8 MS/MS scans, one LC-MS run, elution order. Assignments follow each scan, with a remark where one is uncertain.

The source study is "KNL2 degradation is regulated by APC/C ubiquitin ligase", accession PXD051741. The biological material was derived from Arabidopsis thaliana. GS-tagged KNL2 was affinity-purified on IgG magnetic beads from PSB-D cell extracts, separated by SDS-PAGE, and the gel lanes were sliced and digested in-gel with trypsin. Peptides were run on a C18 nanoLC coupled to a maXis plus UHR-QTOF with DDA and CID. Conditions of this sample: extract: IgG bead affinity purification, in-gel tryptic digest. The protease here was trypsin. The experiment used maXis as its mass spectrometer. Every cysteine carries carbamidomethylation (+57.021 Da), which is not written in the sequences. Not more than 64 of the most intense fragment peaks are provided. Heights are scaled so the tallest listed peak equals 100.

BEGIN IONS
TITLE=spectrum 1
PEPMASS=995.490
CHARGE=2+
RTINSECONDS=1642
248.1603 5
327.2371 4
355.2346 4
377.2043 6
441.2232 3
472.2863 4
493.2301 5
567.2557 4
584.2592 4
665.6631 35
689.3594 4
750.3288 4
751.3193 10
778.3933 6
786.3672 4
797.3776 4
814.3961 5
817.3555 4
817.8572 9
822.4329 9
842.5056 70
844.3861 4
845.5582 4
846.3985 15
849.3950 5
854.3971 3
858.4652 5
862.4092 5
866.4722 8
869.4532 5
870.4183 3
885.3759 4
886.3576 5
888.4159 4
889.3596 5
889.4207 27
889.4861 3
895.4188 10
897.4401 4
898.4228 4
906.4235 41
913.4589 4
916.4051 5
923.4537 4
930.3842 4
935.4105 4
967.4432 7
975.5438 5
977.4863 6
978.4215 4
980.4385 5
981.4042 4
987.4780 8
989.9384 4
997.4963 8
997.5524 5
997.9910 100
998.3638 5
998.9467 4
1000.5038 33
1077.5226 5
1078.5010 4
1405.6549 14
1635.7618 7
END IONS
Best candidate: LVAATENN(+0.98)VNANSTNVETK
Probability correct: 55%
Runners-up: LVAATEN(+0.98)NVNANSTNVETK 25%; something else 20%
Same sequence; the site is what is uncertain.
Protein: Glycine-rich domain-containing protein 1 (C24_LOCUS8498, A0A5S9X0M6)
Protein's organism: Arabidopsis thaliana
Precursor neutral mass: 1988.965 Da
Peak annotations for the leading candidate: 248.1603 y2, 327.2371 a4, 355.2346 b4, 377.2043 y3, 778.3933 y7, 797.3776 b8-NH3, 814.3961 b8, 889.4207 y17^2, 913.4589 b9, 1077.5226 y10, 1405.6549 y13, 1635.7618 y15

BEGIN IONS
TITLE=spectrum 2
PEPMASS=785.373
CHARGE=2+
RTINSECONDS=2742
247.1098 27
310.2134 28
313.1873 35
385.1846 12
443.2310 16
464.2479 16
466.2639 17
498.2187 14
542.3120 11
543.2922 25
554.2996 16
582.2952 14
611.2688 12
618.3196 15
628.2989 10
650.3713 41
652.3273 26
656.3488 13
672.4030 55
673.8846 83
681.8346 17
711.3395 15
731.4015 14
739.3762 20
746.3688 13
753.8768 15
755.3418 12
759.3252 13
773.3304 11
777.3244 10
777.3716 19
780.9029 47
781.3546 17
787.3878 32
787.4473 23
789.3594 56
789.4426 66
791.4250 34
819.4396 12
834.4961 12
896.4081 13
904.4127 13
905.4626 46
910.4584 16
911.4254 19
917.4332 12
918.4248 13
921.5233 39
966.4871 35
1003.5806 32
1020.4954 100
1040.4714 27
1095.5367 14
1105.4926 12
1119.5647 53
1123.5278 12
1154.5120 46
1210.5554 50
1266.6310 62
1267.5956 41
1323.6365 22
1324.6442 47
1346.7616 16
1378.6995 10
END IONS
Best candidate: VM(+15.99)IDESNLADYVGK
Probability correct: 80%
Runners-up: something else 20%
Precursor neutral mass: 1568.731 Da
Peak annotations: 247.1098 b2, 466.2639 y4, 652.3273 y6, 918.4248 b8, 966.4871 y9, 1095.5367 y10, 1210.5554 y11, 1323.6365 y12

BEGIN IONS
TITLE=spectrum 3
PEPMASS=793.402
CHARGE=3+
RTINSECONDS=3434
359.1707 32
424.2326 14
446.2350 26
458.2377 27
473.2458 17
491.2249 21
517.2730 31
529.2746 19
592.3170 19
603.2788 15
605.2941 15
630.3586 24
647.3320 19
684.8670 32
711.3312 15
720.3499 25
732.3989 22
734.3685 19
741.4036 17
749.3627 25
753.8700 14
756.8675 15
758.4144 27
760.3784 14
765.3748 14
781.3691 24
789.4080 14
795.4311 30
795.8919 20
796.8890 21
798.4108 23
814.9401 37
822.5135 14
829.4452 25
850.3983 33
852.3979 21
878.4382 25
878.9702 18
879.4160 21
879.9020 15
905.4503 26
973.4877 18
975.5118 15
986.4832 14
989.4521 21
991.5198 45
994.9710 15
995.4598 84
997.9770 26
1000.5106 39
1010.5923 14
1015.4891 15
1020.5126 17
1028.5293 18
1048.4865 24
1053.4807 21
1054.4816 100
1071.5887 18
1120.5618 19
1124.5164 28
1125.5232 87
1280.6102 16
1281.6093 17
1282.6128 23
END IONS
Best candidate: SLEYQLLQQEQLM(+15.99)QLAN(+0.98)GVR
Probability correct: 85%
Runners-up: something else 15%
Mods: oxidation on M13 and deamidation on N17
Molecular formula: C102H168N28O35S
Cleavages seen: 7 of 19
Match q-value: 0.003
Precursor neutral mass: 2377.184 Da
Peak annotations: 446.2350 y4, 517.2730 y5, 603.2788 b5-H2O, 630.3586 y6, 734.3685 b6, 758.4144 y7, 829.4452 b7-H2O, 905.4503 y8, 975.5118 b8

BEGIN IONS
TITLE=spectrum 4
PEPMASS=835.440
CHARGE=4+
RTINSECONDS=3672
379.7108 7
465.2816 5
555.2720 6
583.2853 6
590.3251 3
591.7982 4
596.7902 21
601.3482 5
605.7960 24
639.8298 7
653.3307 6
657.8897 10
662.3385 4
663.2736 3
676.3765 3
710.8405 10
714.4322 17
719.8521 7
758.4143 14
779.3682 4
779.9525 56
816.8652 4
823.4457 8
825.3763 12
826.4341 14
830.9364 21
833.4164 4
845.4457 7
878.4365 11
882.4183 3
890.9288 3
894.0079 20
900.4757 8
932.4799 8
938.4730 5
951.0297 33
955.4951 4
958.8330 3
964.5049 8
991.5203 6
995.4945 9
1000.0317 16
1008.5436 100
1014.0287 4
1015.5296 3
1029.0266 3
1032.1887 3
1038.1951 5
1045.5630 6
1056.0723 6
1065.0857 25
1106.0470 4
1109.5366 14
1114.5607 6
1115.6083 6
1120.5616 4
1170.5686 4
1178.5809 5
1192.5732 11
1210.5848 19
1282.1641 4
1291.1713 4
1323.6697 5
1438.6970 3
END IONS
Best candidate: unidentified
Precursor neutral mass: 3337.731 Da

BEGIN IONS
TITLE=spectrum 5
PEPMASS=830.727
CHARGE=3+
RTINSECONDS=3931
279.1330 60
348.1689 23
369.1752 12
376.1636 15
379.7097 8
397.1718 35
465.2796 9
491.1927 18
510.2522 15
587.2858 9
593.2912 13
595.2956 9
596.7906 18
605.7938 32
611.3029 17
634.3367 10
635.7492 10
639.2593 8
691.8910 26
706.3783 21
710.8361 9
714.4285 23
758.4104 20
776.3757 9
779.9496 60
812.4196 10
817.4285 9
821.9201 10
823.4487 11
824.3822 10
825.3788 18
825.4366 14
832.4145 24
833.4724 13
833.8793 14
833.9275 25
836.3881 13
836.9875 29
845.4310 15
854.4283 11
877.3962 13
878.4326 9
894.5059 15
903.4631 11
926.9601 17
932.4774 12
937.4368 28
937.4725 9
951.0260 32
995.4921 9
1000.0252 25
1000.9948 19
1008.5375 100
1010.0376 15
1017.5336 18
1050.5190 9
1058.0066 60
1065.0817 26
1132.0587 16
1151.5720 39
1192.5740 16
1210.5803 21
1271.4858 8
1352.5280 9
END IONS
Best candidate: (+26.02)-YWDFYSSESLEHDLPGHLLR
Probability correct: 30%
Runners-up: something else 70%
Precursor neutral mass: 2489.159 Da
Peak annotations: 348.1689 a2, 376.1636 b2, 491.1927 b3, 845.4310 y15^2, 926.9601 y16^2, 1058.0066 y18^2

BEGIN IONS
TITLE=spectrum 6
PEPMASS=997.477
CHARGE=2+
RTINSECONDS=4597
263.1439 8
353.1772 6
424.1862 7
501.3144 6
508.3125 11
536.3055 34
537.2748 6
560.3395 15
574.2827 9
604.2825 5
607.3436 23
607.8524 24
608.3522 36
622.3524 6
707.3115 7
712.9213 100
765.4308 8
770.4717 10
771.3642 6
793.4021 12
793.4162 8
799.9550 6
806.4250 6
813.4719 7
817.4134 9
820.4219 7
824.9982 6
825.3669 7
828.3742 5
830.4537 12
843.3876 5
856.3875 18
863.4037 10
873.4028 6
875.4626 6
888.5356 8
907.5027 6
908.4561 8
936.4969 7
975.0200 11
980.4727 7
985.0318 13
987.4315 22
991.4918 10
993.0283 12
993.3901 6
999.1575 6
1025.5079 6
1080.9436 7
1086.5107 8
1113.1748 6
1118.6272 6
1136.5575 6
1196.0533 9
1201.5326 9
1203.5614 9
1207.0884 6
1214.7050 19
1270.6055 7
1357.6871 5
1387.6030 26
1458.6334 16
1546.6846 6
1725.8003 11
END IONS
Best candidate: (+26.02)-LEGPIAWDVMYNFEQR
Probability correct: 40%
Runners-up: something else 60%
Precursor neutral mass: 1992.939 Da
Peak annotations: 508.3125 a5, 536.3055 b5, 607.3436 b6, 765.4308 a7, 793.4162 b7, 856.3875 y6, 863.4037 y14^2, 908.4561 b8, 987.4315 y7, 1086.5107 y8, 1201.5326 y9, 1387.6030 y10, 1458.6334 y11, 1725.8003 y14

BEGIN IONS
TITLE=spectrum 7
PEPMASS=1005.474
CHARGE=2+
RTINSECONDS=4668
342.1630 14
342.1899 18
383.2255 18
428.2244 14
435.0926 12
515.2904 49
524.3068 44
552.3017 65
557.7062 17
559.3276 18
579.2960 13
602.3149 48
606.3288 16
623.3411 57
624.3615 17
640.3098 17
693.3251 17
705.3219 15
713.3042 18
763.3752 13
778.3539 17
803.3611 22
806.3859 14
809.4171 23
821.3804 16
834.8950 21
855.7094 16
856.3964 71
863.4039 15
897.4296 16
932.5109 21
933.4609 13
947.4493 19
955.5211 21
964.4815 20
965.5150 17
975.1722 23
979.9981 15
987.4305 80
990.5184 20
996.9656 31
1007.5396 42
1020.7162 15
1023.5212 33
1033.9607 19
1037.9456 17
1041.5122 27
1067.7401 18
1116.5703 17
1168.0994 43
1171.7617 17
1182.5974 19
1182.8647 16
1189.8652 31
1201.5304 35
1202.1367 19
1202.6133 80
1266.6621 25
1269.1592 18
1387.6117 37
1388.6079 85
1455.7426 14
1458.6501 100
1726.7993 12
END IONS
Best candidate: (+42.01)-LEGPIAWDVMYNFEQR
Probability correct: 90%
Mods: acetylation on the N-terminus
Molecular formula: C92H132N22O27S
Cleavages seen: 9 of 15
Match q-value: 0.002
Precursor neutral mass: 2008.933 Da
Peak annotations: 342.1630 b3, 524.3068 a5, 552.3017 b5, 579.2960 y4, 623.3411 b6, 693.3251 y5, 809.4171 b7, 834.8950 y13^2, 856.3964 y6, 863.4039 y14^2, 987.4305 y7, 996.9656 precursor-NH3^2, 1023.5212 b9, 1201.5304 y9, 1387.6117 y10, 1458.6501 y11

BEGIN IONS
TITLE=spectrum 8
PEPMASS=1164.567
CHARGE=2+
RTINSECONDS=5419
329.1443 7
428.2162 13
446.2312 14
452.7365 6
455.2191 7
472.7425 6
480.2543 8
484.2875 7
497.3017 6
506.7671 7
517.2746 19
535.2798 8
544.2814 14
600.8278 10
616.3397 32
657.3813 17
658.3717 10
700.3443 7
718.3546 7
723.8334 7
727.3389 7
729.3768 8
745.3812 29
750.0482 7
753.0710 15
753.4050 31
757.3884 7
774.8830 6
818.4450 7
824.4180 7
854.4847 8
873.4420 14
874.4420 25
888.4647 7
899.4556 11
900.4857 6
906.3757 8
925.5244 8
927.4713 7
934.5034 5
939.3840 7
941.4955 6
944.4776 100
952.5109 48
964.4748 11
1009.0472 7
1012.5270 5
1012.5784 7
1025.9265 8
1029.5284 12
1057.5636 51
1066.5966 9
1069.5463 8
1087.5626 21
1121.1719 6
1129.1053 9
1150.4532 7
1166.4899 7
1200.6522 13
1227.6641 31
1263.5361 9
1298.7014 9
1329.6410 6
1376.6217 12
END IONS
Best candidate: (+26.02)-VFIMDNCEDIIPEYLGFVK
Probability correct: 35%
Runners-up: something else 65%
Precursor neutral mass: 2327.119 Da
Peak annotations: 906.3757 b7, 934.5034 y8-H2O, 952.5109 y8, 1150.4532 b9, 1263.5361 b10, 1376.6217 b11